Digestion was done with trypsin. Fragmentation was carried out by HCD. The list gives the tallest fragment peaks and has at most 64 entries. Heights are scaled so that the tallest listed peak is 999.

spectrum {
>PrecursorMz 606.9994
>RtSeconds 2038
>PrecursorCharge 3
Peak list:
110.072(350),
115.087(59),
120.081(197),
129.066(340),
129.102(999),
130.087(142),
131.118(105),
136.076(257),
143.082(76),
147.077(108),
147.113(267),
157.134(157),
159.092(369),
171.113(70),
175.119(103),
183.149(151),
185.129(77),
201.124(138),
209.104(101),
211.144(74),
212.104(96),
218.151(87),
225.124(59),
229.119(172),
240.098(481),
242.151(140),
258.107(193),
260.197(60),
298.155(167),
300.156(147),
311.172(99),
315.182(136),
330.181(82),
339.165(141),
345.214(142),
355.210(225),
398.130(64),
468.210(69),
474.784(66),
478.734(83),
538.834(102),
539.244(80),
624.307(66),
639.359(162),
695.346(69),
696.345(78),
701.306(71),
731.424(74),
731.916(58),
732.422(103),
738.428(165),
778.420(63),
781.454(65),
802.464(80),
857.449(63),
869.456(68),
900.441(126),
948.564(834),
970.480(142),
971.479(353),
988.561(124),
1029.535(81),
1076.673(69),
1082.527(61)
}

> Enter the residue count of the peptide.
The peptide is 16 residues long.

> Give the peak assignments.
y1 +K (147.113); y2 +A (218.151); y3 +H (355.210); y6 +NAV (639.359); y7 +V (738.428); y9 +PI (948.564); y9(2+) (474.784); y10 +K (1076.673); y10(2+) (538.834); y13(2+) +EAW (731.916); y14(2+) +V (781.454); b2 +EQ (258.107); y1-H2O (129.102); y1-NH3 (130.087); y2-NH3 (201.124); b2-H2O (240.098); b3-H2O (339.165); b4-H2O (468.210); b5-H2O (539.244); AV internal (171.113); PI-CO internal (183.149); HA internal (209.104); PI internal (211.144); VE internal (229.119); VEA internal (300.156); WK internal (315.182); imm. H (110.072); imm. W (159.092); y13(2+) M+1 (732.422)

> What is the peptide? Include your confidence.
EQVEAWKPIVNAVHAK
Confidence: 99%
Close rivals: none found

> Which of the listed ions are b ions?
b2.

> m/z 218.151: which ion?
The annotation at m/z 218.151 is y2, which stands for the last 2 residues (AK), charge 1+.

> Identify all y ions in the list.
y1, y2, y3, y6, y7, y9, y10, y13 and y14.

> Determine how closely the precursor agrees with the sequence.
Calculated m/z 607.0002 implies an error of -1.3 ppm.